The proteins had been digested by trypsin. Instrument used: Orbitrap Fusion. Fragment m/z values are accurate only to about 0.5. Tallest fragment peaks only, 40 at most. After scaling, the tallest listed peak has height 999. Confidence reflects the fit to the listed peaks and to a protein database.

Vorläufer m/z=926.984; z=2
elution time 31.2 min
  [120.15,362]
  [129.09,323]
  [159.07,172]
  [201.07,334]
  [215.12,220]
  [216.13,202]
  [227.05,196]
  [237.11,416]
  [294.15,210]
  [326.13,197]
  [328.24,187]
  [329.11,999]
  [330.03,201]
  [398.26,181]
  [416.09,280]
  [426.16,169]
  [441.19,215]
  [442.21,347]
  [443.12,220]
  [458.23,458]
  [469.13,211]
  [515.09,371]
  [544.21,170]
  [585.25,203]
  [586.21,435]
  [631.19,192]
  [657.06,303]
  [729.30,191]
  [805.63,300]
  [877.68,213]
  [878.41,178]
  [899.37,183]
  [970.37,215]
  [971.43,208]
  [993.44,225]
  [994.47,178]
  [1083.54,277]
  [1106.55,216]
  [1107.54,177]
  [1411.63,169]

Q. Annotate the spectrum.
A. 120.15 imm(F); 129.09 y1-H2O; 201.07 b2; 294.15 y2; 329.11 b3; 442.21 b4; 544.21 y4; 631.19 y5; 729.30 b7-H2O; 993.44 y8; 994.47 y8 iso1; 1106.55 y9; 1107.54 y9 iso1; 1411.63 y12

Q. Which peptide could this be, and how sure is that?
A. {"AEQIFSALNFTSHIFK": "confident"}